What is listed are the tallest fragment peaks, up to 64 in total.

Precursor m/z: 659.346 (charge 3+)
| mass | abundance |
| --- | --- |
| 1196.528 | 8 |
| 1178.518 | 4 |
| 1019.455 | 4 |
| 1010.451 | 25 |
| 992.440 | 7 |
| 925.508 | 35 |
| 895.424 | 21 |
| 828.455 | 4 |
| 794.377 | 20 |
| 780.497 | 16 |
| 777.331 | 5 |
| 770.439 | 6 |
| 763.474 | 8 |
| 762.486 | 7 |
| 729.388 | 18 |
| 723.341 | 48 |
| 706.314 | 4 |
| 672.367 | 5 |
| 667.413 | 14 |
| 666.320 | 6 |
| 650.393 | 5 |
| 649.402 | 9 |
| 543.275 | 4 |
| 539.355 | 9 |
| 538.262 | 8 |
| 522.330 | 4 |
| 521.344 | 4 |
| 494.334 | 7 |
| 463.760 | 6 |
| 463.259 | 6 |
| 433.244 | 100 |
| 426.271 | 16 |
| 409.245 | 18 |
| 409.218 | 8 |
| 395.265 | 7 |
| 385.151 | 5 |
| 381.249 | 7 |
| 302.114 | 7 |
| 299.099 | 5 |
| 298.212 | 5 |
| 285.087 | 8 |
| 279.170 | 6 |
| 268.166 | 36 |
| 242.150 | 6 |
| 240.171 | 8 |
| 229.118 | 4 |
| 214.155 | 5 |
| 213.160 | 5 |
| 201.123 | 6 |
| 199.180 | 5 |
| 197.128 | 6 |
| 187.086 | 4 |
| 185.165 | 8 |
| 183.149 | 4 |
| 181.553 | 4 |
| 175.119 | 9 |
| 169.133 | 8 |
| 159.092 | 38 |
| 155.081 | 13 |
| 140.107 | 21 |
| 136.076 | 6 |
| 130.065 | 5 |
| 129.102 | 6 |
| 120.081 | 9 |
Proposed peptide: QIK(+56.03)LQIWDTAGQESFR
Confidence: 90%
Could also be: none
Molecular formula: C89H138N24O27; Matched intensity: 47%; Cleavages seen: 13 of 15; Precursor neutral mass: 1975.016 Da
Peak identities:
120.081,imm F
159.092,imm W
175.119,y1
214.155,a2
242.150,b2
298.212,internal IK(+56.03)
302.114,internal WD
409.218,y3
409.245,b3-NH3
426.271,b3
521.344,b4-H2O
522.330,b4-NH3
538.262,y4
539.355,b4
649.402,b5-H2O
650.393,b5-NH3
666.320,y5
667.413,b5
706.314,y6-NH3
723.341,y6
762.486,b6-H2O
763.474,b6-NH3
780.497,b6
794.377,y7
895.424,y8
992.440,y9-H2O
1010.451,y9
1178.518,y10-H2O
1196.528,y10

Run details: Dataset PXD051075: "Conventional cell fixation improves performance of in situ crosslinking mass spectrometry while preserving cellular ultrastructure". Species listed for the study: Escherichia coli and Homo sapiens. Recorded for this sample: strain: A549; material: cells; treatment: no fixation; dose: 1 mM labeling reagent; time: 30 min labeling; medium: Ham's F-12K with 10% FBS. The protein sample was treated with trypsin for digestion. Run on Orbitrap Eclipse, fragmented with HCD.